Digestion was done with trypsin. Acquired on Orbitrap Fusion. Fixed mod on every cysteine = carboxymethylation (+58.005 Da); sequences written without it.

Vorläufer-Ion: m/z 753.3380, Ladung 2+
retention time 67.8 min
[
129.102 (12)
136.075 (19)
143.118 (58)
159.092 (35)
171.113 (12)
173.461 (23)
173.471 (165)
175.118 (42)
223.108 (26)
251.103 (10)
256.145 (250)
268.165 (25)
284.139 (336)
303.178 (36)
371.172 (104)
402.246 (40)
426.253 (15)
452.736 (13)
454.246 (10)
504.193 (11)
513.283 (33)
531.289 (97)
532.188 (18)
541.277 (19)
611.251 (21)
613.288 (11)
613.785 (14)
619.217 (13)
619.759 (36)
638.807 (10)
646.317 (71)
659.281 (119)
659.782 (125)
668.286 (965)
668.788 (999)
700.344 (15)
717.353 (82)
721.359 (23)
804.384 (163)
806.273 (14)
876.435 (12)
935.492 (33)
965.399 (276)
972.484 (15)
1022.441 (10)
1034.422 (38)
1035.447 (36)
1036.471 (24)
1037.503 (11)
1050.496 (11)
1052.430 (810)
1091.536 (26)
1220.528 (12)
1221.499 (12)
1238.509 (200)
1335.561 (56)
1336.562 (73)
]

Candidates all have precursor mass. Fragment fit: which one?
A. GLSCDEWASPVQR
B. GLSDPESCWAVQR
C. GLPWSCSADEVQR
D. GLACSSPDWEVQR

The answer is C, GLPWSCSADEVQR. Matches among the b and y ions: 7 for A, 7 for B, 17 for C and 7 for D.

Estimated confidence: 99%
Fragment ions: y11^2+ isotope = 668.788; y11^2+ = 668.286; y9 = 1052.430; int. PW = 284.139; y8 = 965.399; int. PW-CO = 256.145; y10 = 1238.509; y7 = 804.384; y11-H2O^2+ isotope = 659.782; y11-H2O^2+ = 659.281; int. PWS = 371.172; y4 = 531.289; y6 = 717.353; y11 isotope = 1336.562; y5 = 646.317; a2 = 143.118; y11 = 1335.561; y1 = 175.118; y3 = 402.246; y9-H2O = 1034.422; y10^2+ = 619.759; y2 = 303.178; imm(W) = 159.092; y4-H2O = 513.283; b3 = 268.165; y10-NH3^2+ = 611.251; b5 = 541.277; int. PWSC = 532.188; a4 = 426.253; int. PWSCS = 619.217; b2 = 171.113; b4 = 454.246